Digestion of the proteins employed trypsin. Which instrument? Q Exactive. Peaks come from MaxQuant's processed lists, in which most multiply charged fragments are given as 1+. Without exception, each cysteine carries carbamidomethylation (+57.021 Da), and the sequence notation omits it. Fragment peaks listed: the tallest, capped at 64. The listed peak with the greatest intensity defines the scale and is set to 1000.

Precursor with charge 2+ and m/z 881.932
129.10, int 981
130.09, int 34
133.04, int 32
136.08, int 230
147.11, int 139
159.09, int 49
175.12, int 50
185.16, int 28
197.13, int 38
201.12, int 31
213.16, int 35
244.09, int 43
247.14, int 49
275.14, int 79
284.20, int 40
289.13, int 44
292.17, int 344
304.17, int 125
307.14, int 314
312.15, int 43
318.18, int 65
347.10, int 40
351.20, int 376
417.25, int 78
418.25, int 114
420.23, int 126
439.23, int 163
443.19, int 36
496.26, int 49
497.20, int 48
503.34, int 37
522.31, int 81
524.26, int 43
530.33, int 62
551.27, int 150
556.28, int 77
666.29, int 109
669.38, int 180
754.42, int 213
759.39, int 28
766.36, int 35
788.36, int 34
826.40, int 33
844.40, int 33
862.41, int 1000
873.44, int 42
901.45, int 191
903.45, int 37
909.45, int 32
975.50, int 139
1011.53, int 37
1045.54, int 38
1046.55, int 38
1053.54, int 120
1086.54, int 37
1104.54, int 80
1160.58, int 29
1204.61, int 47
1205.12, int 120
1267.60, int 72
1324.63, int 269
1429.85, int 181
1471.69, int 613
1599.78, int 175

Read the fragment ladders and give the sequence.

The neutral mass of the precursor (m/z 881.932, 2+) is 1761.849 Da.

y ladder, read from the C-terminal end, beginning with water plus a proton (19.018):
y1 147.11: +128.09 = K
y2 307.14: +160.03 = C(+57.02)
y3 420.23: +113.09 = L/I
y4 551.27: +131.04 = M
y5 666.29: +115.02 = D
y7 862.41: +196.12 = tentatively P + V, order unknown
y8 975.50: +113.09 = L/I
y9 1104.54: +129.04 = E
y10 1267.60: +163.06 = Y
y11 1324.63: +57.03 = G
y12 1471.69: +147.06 = F
y13 1599.78: +128.09 = K
Last y -> MH+ (whole peptide): 163.08 = Y

b ions, from the N-terminus, starting at a proton (1.007):
b2 292.17: +291.16 = tentatively K + Y, order unknown
b3 439.23: +147.06 = F
b4 496.26: +57.03 = G
b6 788.36: +292.10 = tentatively E + Y, order unknown
b7 901.45: +113.09 = L/I

Together the steps give YKFGYEL<196.12>DMLCK, with each open stretch written as its mass. Mass does not tell L from I, so L stands for either.

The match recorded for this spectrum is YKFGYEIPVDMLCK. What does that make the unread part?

196.12 Da is PV, whose residues add up to 196.121.
Peptide mass: 1761.847 Da (calculated).

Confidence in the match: 99%
Ion assignments: 129.10 is y1-H2O, 130.09 is y1-NH3, 133.04 is imm. C(cam), 136.08 is imm. Y, 147.11 is y1, 197.13 is int(PV), 275.14 is b2-NH3, 289.13 is y2-H2O, 292.17 is b2, 307.14 is y2, 312.15 is int(PVD), 420.23 is y3, 439.23 is b3, 443.19 is int(PVDM), 496.26 is b4, 497.20 is int(FGYE), 551.27 is y4, 556.28 is int(PVDML), 666.29 is y5, 788.36 is b6, 844.40 is y7-H2O, 862.41 is y7, 901.45 is b7, 975.50 is y8, 1086.54 is y9-H2O, 1104.54 is y9, 1267.60 is y10, 1324.63 is y11, 1471.69 is y12, 1599.78 is y13